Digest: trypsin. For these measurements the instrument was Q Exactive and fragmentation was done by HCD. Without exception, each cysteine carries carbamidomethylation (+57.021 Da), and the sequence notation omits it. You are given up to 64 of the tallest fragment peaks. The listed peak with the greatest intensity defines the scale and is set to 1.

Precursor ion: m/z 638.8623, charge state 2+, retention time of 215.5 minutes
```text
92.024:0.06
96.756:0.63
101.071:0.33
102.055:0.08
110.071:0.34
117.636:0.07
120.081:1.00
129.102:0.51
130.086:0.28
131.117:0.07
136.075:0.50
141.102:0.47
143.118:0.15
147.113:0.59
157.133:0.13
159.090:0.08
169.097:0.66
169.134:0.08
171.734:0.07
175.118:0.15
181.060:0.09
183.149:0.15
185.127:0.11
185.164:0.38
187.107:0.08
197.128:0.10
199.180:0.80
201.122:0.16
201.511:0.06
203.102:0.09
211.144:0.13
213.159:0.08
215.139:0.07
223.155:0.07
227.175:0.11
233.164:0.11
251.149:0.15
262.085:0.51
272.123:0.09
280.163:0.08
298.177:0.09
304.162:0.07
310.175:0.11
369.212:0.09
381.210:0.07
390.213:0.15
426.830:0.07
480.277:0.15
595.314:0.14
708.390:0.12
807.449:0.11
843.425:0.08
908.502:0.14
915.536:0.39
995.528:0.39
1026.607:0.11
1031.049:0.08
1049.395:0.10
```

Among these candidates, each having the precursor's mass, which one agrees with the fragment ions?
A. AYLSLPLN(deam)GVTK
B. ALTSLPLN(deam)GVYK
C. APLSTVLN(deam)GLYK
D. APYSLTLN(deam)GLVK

Candidate C.

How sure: 0.99
Peak labels:
169.097 → b2
147.113 → y1
129.102 → y1-H2O
136.075 → Y immonium
141.102 → a2
995.528 → y9
130.086 → y1-NH3
480.277 → y4
595.314 → y5
908.502 → y8
708.390 → y6
807.449 → y7
310.175 → y2
369.212 → b4
298.177 → PLS internal
280.163 → PLS-H2O internal